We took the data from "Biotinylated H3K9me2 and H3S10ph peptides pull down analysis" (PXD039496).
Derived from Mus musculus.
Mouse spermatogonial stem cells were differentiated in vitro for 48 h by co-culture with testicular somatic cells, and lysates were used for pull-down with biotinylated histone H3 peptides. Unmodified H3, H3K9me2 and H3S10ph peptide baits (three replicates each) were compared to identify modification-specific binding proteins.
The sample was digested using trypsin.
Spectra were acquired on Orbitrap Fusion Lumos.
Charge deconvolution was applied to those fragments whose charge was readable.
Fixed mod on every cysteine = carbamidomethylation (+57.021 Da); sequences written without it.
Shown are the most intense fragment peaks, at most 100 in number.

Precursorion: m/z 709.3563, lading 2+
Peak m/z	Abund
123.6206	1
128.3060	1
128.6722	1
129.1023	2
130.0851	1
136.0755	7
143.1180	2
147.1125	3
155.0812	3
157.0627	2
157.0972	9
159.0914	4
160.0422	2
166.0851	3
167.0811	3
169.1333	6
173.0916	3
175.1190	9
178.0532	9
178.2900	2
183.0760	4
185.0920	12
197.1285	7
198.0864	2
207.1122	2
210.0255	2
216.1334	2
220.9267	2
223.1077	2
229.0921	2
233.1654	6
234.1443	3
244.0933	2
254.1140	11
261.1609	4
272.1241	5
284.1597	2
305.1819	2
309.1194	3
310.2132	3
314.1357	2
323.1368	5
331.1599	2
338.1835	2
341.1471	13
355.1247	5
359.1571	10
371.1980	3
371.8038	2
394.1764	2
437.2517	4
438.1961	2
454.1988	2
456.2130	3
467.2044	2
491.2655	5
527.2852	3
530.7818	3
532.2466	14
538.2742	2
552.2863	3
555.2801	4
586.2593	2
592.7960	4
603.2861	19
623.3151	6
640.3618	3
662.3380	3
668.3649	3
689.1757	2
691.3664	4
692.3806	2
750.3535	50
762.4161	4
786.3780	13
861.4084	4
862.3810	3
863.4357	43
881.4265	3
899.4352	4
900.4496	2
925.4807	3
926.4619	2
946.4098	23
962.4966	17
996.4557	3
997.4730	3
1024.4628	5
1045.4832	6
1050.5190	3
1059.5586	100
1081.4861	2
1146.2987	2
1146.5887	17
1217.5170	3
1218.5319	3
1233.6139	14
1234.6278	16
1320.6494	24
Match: PSSSPVIFAGGQDR
Confidence in the match: 99%
Also possible: none
Molecular formula: C61H96N18O21; Share of listed intensity explained: 66%; Residues whose order the peaks leave open: G10-D13
Assigned peaks: y10 at 1059.5586; y7 at 750.3535; y8 at 863.4357; y13 at 1320.6494; y6 at 603.2861; y11 at 1146.5887; y9 at 962.4966; y12 isotope at 1234.6278; y5 at 532.2466; y12 at 1233.6139; b4-H2O at 341.1471; b2 at 185.0920; b3-H2O at 254.1140; b4 at 359.1571; a2 at 157.0972; y1 at 175.1190; internal PV at 197.1285; internal PV-CO at 169.1333; internal IF-CO at 233.1654; b3 at 272.1241; internal IF at 261.1609; b6 at 555.2801; internal PVI at 310.2132; b10-H2O at 925.4807; b2-H2O at 167.0811; a6 at 527.2852; b7 at 668.3649; a7 at 640.3618; b5 at 456.2130; a4 at 331.1599; internal SPV at 284.1597; b5-H2O at 438.1961; y6-NH3 at 586.2593; internal QD at 244.0933